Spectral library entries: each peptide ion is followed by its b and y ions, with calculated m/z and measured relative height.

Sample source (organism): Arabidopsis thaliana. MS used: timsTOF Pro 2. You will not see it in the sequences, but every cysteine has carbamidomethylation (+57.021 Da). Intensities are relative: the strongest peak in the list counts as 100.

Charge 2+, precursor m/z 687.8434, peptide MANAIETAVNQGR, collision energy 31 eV
    [474.242,83%] (y4)
    [501.249,81%] (b5)
    [573.310,51%] (y5)
    [745.395,59%] (y7)
    [874.438,83%] (y8)
    [901.445,93%] (b9)
    [987.522,39%] (y9)
    [1015.488,100%] (b10)

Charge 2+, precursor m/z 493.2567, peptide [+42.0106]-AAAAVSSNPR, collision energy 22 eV
    [256.129,86%] (b3)
    [272.172,100%] (y2)
    [327.166,42%] (b4)
    [386.215,58%] (y3)
    [426.235,48%] (b5)
    [473.247,59%] (y4)
    [560.279,86%] (y5)
    [659.347,61%] (y6)
    [730.384,54%] (y7)
    [801.421,70%] (y8)
    [872.458,38%] (y9)

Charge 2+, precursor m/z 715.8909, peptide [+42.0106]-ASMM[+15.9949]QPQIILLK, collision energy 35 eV
    [260.197,66%] (y2)
    [373.281,61%] (y3)
    [479.163,68%] (b4)
    [486.365,68%] (y4)
    [599.449,71%] (y5)
    [824.560,85%] (y7)
    [945.417,100%] (b8)
    [952.619,38%] (y8)
    [1099.654,39%] (y9)
    [1230.695,52%] (y10)